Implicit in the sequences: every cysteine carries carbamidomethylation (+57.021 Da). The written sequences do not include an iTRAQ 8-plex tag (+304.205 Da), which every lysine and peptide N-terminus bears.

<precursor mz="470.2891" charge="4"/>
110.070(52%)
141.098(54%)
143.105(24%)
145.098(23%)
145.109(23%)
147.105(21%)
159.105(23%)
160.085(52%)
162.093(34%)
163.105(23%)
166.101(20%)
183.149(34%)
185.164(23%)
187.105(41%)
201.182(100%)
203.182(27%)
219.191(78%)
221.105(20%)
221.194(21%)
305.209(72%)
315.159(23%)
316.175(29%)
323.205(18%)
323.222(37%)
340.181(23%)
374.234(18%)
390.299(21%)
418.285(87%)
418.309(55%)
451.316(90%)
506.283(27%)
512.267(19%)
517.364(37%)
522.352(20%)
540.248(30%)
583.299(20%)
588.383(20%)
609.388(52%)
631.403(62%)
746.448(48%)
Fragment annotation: 451.316 (y1 +K), 522.352 (y2 +A), 609.388 (y3 +S), 746.448 (y4 +H), 517.364 (b2 +IV), 631.403 (b3 +N), 390.299 (a1), 110.070 (H immonium), 305.209 (whole tag)
Proposed peptide: IVNFLLQHSAK
Conf.: 99%
Mods: only the fixed ones; Theoretical neutral mass: 1877.1348 Da; Precursor error: -4.0 ppm; Explained intensity: 30%; Bonds covered: 6 of 10; Protein: Ankyrin-3 (Ank3, G5E8K5); Position in protein: 728-738; Order taken from the database: I1-V2, F4-Q7

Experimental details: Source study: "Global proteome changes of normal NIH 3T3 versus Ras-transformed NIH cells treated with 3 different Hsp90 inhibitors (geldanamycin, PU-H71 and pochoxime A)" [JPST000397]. organism=Mus musculus. Cleaved with trypsin. Measured on TripleTOF 5600.